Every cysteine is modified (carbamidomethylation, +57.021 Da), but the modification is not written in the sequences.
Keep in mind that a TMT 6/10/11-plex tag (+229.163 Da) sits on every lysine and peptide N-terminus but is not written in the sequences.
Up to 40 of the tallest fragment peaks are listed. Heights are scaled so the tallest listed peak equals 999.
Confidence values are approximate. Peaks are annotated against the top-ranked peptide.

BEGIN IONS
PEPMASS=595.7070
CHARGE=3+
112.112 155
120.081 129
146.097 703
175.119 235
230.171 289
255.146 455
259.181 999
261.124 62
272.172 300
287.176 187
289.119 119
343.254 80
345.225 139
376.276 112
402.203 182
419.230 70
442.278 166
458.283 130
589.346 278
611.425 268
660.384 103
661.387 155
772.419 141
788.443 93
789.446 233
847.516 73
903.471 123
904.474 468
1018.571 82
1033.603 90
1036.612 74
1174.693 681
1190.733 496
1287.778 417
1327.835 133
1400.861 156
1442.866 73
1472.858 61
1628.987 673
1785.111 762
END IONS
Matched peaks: {"175.119": "y1", "272.172": "y2", "611.425": "y5", "1327.835": "y9", "1442.866": "y10", "343.254": "b1", "458.283": "b2", "1174.693": "b6", "1287.778": "b7", "1400.861": "b8", "255.146": "y2-NH3", "1785.111": "precursor", "230.171": "cleaved tag"}
Interpretation: LDKMIDLIIPR, 0.99
Intensity explained: 39% | Bond coverage: 7 of 10

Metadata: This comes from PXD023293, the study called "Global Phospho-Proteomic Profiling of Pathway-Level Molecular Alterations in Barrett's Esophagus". Organism of origin: Homo sapiens. Conditions of this sample: material: esophageal biopsy; multiplexed: Barrett's esophagus, paired adjacent normal and non-Barrett's control biopsies. The protease here was trypsin. MS used: Q Exactive HF-X. Fragment peaks have been charge-reduced to 1+ wherever their charge could be determined.